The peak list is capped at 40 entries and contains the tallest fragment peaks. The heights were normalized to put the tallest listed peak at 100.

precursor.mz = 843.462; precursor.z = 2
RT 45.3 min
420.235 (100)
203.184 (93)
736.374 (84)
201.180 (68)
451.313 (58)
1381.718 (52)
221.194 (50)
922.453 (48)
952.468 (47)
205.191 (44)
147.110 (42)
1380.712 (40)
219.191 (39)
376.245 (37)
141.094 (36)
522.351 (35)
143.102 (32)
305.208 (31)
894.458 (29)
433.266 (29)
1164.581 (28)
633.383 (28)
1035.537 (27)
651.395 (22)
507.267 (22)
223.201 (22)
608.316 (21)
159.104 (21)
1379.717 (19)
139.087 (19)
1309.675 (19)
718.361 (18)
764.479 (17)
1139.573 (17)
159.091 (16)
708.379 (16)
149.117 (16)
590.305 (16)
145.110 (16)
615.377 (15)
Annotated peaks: 420.235: b1 | 736.374: b4 | 451.313: y1 | 922.453: b5 | 522.351: y2 | 894.458: a5 | 1164.581: b7 | 633.383: y3-H2O | 1035.537: b6 | 651.395: y3 | 507.267: b2 | 608.316: b3 | 718.361: b4-H2O | 764.479: y4 | 159.091: Imm-W | 708.379: a4 | 590.305: b3-H2O
Peptide: [+304.2054]-DSTQWLEAK[+304.2054]
Certainty: near certain, 99%
Close rivals: none
Chemical formula: C61[13C]14H120N18[15N]2O23; Calculated mass: 1684.9246 Da; Neutral mass: 1684.909 Da; Order taken from the database: none

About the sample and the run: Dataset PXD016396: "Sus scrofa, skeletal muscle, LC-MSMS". The sample comes from Sus scrofa domesticus. Muscle lysed in SDS/urea buffer with PMSF, reduced with TCEP, alkylated with iodoacetamide, trypsin digested, iTRAQ 8-plex labelled, pooled and fractionated; nano-LC-MS/MS on an Orbitrap instrument. Experimental condition: run type: fraction series; strain: Duroc x Landrace x Large White crossbred; material: longissimus dorsi skeletal muscle; multiplexed diets: control (1.31% lysine), lysine deficiency (0.83% lysine), lysine rescue, pooled reference; fraction: 10. The proteins underwent trypsin digestion. Peptides were fragmented with HCD and the spectra were recorded on Orbitrap Fusion.